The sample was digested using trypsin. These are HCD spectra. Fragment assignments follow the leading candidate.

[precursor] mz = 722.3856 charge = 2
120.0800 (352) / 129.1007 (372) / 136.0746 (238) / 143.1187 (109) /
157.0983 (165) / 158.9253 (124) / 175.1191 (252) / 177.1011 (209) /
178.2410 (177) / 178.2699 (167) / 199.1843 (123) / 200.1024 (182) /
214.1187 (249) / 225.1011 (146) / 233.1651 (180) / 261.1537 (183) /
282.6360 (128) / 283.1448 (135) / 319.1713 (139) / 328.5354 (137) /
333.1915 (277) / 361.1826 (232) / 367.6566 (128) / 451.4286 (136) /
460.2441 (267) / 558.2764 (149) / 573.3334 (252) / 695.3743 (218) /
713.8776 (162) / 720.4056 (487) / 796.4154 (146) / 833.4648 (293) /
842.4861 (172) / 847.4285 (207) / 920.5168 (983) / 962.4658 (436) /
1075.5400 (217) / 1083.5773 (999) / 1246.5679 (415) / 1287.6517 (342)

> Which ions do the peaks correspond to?
1083.5773 b10, 920.5168 y8, 720.4056 y6, 129.1007 a2, 120.0800 imm(F), 1287.6517 y11, 333.1915 a4, 460.2441 y4, 175.1191 y1, 573.3334 y5, 214.1187 b3, 136.0746 imm(Y), 361.1826 b4, 157.0983 b2, 713.8776 parent-NH3^2+

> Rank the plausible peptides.
- GVGFYSLFLVADR - very strong, 99%

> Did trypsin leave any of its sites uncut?
The peptide contains none.

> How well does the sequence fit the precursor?
The theoretical m/z is 722.3852, which gives an error of +0.6 ppm.